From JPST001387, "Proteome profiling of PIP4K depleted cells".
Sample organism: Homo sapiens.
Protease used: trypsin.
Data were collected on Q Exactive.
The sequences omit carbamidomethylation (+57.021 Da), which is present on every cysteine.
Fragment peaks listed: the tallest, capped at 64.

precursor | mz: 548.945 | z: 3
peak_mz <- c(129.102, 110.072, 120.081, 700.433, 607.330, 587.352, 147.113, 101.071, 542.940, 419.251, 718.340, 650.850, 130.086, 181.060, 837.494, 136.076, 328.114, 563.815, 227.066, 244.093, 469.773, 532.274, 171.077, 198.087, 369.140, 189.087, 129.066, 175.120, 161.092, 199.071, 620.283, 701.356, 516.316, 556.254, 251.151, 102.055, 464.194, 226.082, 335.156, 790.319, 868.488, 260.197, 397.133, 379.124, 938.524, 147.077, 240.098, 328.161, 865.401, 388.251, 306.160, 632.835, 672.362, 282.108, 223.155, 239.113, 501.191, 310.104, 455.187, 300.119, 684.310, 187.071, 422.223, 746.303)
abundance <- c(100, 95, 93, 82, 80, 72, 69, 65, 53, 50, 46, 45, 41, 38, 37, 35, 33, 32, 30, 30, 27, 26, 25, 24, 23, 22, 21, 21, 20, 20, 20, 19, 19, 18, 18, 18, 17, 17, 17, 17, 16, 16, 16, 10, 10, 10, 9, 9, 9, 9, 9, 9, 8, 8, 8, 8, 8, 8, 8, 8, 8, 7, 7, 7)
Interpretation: QDTSSSTTHLAQQLK
Estimated confidence: confident, 99%
PTMs: none; Chemical formula: C67H113N21O27; Calculated mass: 1643.8115 Da; Cleavages seen: 12 of 14; Source protein: Anillin (ANLN, Q9NQW6); Observed mass: 1643.813 Da; Stretches of unproven order: Q1-D2, S6-T7
Ions assigned: a1 at 101.071; imm(H) at 110.072; y1-H2O at 129.102; y1-NH3 at 130.086; y1 at 147.113; internal-TS-CO at 161.092; internal-TS-H2O at 171.077; internal-TS at 189.087; internal-HL-CO at 223.155; b2-H2O at 226.082; b2-NH3 at 227.066; internal-TH at 239.113; b2 at 244.093; internal-HL at 251.151; y2 at 260.197; b3-NH3 at 328.114; internal-AQQ at 328.161; y3 at 388.251; y7 2+ at 419.251; b9-H2O 2+ at 464.194; y8 2+ at 469.773; b5-H2O at 501.191; y4 at 516.316; precursor-H2O 3+ at 542.940; b11-H2O 2+ at 556.254; y10 2+ at 563.815; y5 at 587.352; y11 2+ at 607.330; b12-H2O 2+ at 620.283; y12 2+ at 650.850; b13-H2O 2+ at 684.310; y6 at 700.433; b8-H2O at 790.319; y7 at 837.494